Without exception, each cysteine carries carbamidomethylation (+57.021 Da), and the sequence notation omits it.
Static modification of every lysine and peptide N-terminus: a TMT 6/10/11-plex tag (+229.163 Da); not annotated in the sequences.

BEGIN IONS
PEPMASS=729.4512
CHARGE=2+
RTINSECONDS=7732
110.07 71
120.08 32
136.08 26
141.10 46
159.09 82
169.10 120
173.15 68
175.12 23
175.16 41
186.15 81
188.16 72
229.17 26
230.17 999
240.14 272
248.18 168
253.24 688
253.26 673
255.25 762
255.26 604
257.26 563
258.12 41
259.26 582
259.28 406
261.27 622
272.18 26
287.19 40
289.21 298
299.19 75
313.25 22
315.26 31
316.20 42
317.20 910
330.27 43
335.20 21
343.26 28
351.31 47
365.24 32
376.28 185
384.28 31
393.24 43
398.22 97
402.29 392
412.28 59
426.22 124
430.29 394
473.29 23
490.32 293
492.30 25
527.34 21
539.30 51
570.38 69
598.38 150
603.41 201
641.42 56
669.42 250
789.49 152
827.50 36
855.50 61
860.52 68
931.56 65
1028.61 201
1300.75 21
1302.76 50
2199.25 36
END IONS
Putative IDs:
#1 SIPAAWINK, probability 0.99
Modifications: only the fixed ones
Chemical formula: C63[13C]8H114N14[15N]2O16
Peak labels: 230.17 = tag ion, 317.20 = b1, 430.29 = b2, 402.29 = a2, 289.21 = a1, 490.32 = y2, 240.14 = int(PAA), 669.42 = b5, 603.41 = y3, 1028.61 = y7, 376.28 = y1, 789.49 = y4, 598.38 = b4, 426.22 = int(PAAW), 159.09 = imm. W, 570.38 = a4, 860.52 = y5, 931.56 = y6, 855.50 = b6, 412.28 = b2-H2O, 641.42 = a5, 539.30 = int(PAAWI), 827.50 = a6, 473.29 = y2-NH3, 527.34 = b3

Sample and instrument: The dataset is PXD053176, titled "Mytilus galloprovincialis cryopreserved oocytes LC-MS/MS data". organism=Mytilus galloprovincialis. The protease used was trypsin. What were the spectra measured on? LTQ Orbitrap Elite.